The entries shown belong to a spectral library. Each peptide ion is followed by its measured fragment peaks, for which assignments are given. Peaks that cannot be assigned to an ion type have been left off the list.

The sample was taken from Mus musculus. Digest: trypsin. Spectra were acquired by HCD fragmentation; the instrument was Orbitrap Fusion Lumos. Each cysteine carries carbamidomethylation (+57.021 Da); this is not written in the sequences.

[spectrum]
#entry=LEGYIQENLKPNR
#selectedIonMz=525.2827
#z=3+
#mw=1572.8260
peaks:
m/z 136.074, Int. 10000 "immonium Y"
m/z 175.117, Int. 3074 "y1+"
m/z 215.137, Int. 5336 "a2+"
m/z 243.131, Int. 2214 "b2+"
m/z 386.210, Int. 5012 "y3+"
m/z 435.736, Int. 1085 "y7++"
m/z 490.761, Int. 1079 "y8-H2O++"
m/z 499.768, Int. 1755 "y8++"
m/z 514.304, Int. 1845 "y4+"
m/z 556.308, Int. 3026 "y9++"
m/z 666.349, Int. 4092 "y11++"
m/z 666.850, Int. 4517 "y11++ M+1"
m/z 730.870, Int. 1652 "y12++"
m/z 741.429, Int. 1974 "y6+"
m/z 870.468, Int. 2900 "y7+"
m/z 981.494, Int. 1088 "y8-NH3+"
m/z 998.524, Int. 3296 "y8+"
Certainty: 0.99

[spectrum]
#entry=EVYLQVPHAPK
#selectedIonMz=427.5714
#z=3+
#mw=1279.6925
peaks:
m/z 129.101, Int. 740 "y1-H2O+"
m/z 130.086, Int. 369 "y1-NH3+"
m/z 136.075, Int. 10000 "immonium Y"
m/z 147.112, Int. 558 "y1+"
m/z 200.139, Int. 1339 "QV-CO internal"
m/z 201.123, Int. 3335 "a2+"
m/z 207.123, Int. 296 "PH-CO internal"
m/z 209.102, Int. 623 "HA internal"
m/z 211.107, Int. 726 "b2-H2O+"
m/z 226.154, Int. 529 "y2-H2O+"
m/z 226.633, Int. 276 "y4++"
m/z 228.134, Int. 478 "QV internal"
m/z 229.118, Int. 552 "b2+"
m/z 235.118, Int. 3640 "PH internal"
m/z 242.149, Int. 2063 "LQ internal"
m/z 244.165, Int. 1771 "y2+"
m/z 249.159, Int. 3474 "YL-CO internal"
m/z 275.160, Int. 1394 "y5++"
m/z 277.154, Int. 713 "YL internal"
m/z 306.155, Int. 2024 "PHA internal"
m/z 315.202, Int. 1648 "y3+"
m/z 374.170, Int. 403 "b3-H2O+"
m/z 380.213, Int. 1647 "y7-NH3++"
m/z 388.724, Int. 274 "y7++"
m/z 445.268, Int. 366 "y8++"
m/z 452.262, Int. 931 "y4+"
m/z 462.245, Int. 261 "QVPH internal"
m/z 549.315, Int. 6079 "y5+"
m/z 648.383, Int. 2057 "y6+"
m/z 759.419, Int. 1122 "y7-NH3+"
m/z 776.442, Int. 1357 "y7+"
m/z 889.534, Int. 300 "y8+"
Certainty: 0.99

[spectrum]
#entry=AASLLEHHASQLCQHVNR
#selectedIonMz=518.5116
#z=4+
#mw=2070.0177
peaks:
m/z 143.081, Int. 8731 "b2+"
m/z 175.118, Int. 2950 "y1+"
m/z 289.162, Int. 2299 "y2+"
m/z 388.231, Int. 3055 "y3+"
m/z 496.243, Int. 3090 "y12+++"
m/z 525.285, Int. 5015 "y4+"
m/z 539.255, Int. 2646 "y13+++"
m/z 571.282, Int. 4466 "y9++"
m/z 576.951, Int. 7739 "y14+++"
m/z 606.801, Int. 2267 "y10++"
m/z 607.303, Int. 3061 "y10++ M+1"
m/z 614.645, Int. 3666 "y15+++"
m/z 643.655, Int. 5838 "y16+++"
m/z 643.990, Int. 10000 "y16+++ M+1"
m/z 653.349, Int. 3719 "y5+"
m/z 675.330, Int. 8524 "y11++"
m/z 743.859, Int. 3970 "y12++"
m/z 808.380, Int. 2318 "y13++"
m/z 813.383, Int. 4991 "y6+"
m/z 864.921, Int. 3456 "y14++"
Certainty: 0.99

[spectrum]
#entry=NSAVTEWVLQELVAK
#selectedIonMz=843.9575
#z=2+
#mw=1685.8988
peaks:
m/z 129.102, Int. 738 "y1-H2O+"
m/z 147.112, Int. 1086 "y1+"
m/z 201.123, Int. 987 "y2-NH3+"
m/z 202.081, Int. 5817 "b2+"
m/z 218.149, Int. 1945 "y2+"
m/z 245.125, Int. 985 "a3+"
m/z 255.108, Int. 1381 "b3-H2O+"
m/z 256.094, Int. 1398 "b3-NH3+"
m/z 273.119, Int. 10000 "b3+"
m/z 317.217, Int. 1153 "y3+"
m/z 372.189, Int. 1512 "b4+"
m/z 559.343, Int. 1345 "y5+"
m/z 687.399, Int. 1715 "y6+"
m/z 800.487, Int. 3631 "y7+"
m/z 899.554, Int. 3280 "y8+"
m/z 1085.637, Int. 4041 "y9+"
m/z 1197.640, Int. 1081 "y10-NH3+"
m/z 1315.721, Int. 4301 "y11+"
Certainty: 0.99

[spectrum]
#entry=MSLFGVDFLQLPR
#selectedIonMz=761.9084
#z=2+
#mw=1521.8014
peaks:
m/z 120.080, Int. 1565 "immonium F"
m/z 173.128, Int. 885 "SL-CO internal"
m/z 175.119, Int. 577 "y1+"
m/z 191.084, Int. 735 "a2+"
m/z 201.069, Int. 1451 "b2-H2O+"
m/z 201.123, Int. 494 "SL internal"
m/z 219.079, Int. 2236 "b2+"
m/z 233.164, Int. 1523 "LF-CO internal"
m/z 261.160, Int. 653 "LF internal"
m/z 272.171, Int. 2776 "y2+"
m/z 314.153, Int. 5518 "b3-H2O+"
m/z 332.162, Int. 972 "b3+"
m/z 348.190, Int. 640 "SLF internal"
m/z 385.255, Int. 1019 "y3+"
m/z 419.194, Int. 474 "FGVD internal"
m/z 513.315, Int. 1255 "y4+"
m/z 626.400, Int. 1605 "y5+"
m/z 773.467, Int. 4128 "y6+"
m/z 888.495, Int. 7124 "y7+"
m/z 987.563, Int. 1515 "y8+"
m/z 1044.587, Int. 10000 "y9+"
m/z 1191.654, Int. 4253 "y10+"
Certainty: 0.99